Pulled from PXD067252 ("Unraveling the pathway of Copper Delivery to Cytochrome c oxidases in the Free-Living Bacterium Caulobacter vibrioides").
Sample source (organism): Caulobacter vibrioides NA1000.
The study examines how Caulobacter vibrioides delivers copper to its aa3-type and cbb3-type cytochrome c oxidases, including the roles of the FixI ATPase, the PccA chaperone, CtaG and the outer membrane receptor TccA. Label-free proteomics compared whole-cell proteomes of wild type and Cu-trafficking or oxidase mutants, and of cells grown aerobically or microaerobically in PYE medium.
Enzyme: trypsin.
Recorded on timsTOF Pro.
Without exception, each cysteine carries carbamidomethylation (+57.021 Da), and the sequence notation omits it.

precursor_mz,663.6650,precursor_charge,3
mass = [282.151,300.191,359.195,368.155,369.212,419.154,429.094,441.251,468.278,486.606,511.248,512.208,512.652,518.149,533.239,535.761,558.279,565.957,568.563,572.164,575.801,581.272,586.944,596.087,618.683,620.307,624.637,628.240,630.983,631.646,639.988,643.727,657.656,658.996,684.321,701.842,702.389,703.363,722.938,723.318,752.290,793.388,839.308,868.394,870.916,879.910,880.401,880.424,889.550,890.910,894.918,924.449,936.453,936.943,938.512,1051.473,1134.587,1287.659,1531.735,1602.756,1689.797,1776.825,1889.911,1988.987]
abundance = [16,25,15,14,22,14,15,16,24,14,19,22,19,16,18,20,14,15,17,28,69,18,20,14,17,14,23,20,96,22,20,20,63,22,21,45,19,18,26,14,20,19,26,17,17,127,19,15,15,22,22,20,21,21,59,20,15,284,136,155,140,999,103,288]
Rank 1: VLSSAEDHPDVEELHRR, probability 99%
Mods: none
Chemical formula: C83H133N27O30
Error: +1.0 ppm
Backbone bonds with an ion: 11 of 16
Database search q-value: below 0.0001
Identified fragments:
| m/z | ion |
|---|---|
| 468.28 | y3+ |
| 938.51 | y7+ |
| 575.80 | y9++ |
| 1287.66 | y10+ |
| 701.84 | y11++ |
| 1531.74 | y12+ |
| 1602.76 | y13+ |
| 1689.80 | y14+ |
| 1776.83 | y15+ |
| 1889.91 | y16+ |
| 300.19 | b3+ |
| 936.45 | b9+ |
| 1051.47 | b10+ |
| 879.91 | y15-H2O++ |
| 880.40 | y15-NH3++ |
| 936.94 | y16-NH3++ |
| 369.21 | b4-H2O+ |
| 684.32 | b7-H2O+ |
| 657.66 | precursor-H2O+++ |
| 1988.99 | precursor+ |
| 359.20 | internal LSSA |